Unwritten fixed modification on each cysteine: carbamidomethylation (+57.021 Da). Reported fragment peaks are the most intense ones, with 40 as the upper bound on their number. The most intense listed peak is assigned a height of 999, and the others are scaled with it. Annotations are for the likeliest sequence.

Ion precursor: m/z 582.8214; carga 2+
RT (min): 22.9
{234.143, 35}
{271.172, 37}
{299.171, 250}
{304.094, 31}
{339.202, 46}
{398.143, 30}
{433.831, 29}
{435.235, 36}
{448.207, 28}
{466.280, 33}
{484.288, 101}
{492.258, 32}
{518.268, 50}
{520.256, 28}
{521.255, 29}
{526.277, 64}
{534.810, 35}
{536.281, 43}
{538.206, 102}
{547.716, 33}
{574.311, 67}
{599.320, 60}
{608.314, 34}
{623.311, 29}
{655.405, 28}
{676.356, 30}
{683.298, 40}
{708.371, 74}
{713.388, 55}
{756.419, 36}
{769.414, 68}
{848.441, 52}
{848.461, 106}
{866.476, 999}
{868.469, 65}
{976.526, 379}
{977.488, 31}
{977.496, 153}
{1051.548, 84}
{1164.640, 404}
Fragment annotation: 234.143 y2 +SK, 484.288 y4 +HL, 599.320 y5 +D, 769.414 y7 +GL, 866.476 y8 +P, 1051.548 y10 +GQ, 526.277 y10(2+), 299.171 b3 +IGQ, 466.280 y4-18, 848.461 y8-18, 976.526 y9-18, 977.496 y9-17, 435.235 b5-18, 271.172 a3, 574.311 precursor-17(2+), 1164.640 precursor
Proposed sequence: IGQPGLDHLSK
Estimated probability: 0.99
Modified residues: none | Calculated mass: 1163.6299 Da | Explained intensity: 74% | Bond coverage: 6 of 10 | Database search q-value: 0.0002 | Taxon: Caulobacter vibrioides

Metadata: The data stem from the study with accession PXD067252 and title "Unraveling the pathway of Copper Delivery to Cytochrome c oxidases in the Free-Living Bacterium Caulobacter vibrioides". This sample is of Caulobacter vibrioides NA1000 origin. Sample details: strain: NA1000; material: whole cells. The sample was digested using trypsin. These spectra were measured on timsTOF Pro.